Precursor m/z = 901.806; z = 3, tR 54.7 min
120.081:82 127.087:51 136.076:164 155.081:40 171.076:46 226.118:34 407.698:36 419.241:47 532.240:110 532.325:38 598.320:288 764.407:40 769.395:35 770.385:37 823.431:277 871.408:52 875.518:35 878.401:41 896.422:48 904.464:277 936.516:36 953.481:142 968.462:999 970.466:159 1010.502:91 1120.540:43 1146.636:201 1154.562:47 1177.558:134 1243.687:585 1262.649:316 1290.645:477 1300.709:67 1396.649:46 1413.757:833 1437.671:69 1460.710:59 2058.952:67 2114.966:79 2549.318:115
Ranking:
* GPP(+15.99)GRP(+15.99)GLP(+15.99)GADGLP(+15.99)GPP(+15.99)GTMLVLPFR, 0.35
* something else, 0.65
Annotation:
419.241  y3+
532.325  y4+
875.518  y7+
1146.636  y10+
1243.687  y11+
1300.709  y12+
1413.757  y13+
2549.318  y25+
155.081  b2+
764.407  b8+
1120.540  b12+
1177.558  b13+
1290.645  b14+
1460.710  b16+
770.385  b17-H2O++
127.087  a2+
1262.649  a14+
171.076  internal P(+15.99)G
120.081  imm F

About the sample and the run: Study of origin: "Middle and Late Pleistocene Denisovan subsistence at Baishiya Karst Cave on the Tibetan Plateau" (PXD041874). The sample: material: bone; setting: modern reference specimen. Peptides were generated by digestion with trypsin. Measurements were performed with Orbitrap Exploris 480 as the instrument.